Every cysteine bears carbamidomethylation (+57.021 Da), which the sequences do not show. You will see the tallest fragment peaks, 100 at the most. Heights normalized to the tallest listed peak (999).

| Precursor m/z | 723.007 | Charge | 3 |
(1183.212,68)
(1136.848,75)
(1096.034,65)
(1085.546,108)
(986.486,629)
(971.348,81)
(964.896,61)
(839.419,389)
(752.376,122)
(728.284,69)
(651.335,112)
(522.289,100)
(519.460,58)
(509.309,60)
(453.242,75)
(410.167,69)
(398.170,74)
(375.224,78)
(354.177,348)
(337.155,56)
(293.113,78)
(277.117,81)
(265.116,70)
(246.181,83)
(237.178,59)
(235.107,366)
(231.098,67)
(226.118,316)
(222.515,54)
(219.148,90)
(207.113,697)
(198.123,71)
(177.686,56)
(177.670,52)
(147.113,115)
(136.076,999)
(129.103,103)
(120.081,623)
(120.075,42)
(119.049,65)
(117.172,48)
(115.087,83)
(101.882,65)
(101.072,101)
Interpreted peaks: y(1) at 147.113, y(2) at 246.181, y(3) at 375.224, y(4) at 522.289, y(5) at 651.335, y(6) at 752.376, y(7) at 839.419, y(8) at 986.486, y(9) at 1085.546, b(2) at 235.107, b(3) at 398.170, b(6) at 728.284, y(1)-H2O at 129.103, a(2) at 207.113, int(PQ-CO) at 198.123, int(PQ) at 226.118, int(TE) at 231.098, int(YE-CO) at 265.116, int(EF) at 277.117, int(YE) at 293.113, int(PQQ) at 354.177, int(PQQV) at 453.242, imm Q at 101.072, imm F at 120.081, imm Y at 136.076
First choice: AYYENSPQQVFSTEFEVK selected as M+1, 0.90
Molecular formula: C99H140N22O33
Calculated mass: 2164.9953 Da
Bonds covered: 12 of 17
From protein: Complement C3 (C3, P01024)
Location: 208-225

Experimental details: The sample was prepared from Homo sapiens. Conditions of this sample: material: cerebrospinal fluid; method: label-free nanoLC-MS/MS, Q Exactive DDA Top12. Fragmentation method: HCD.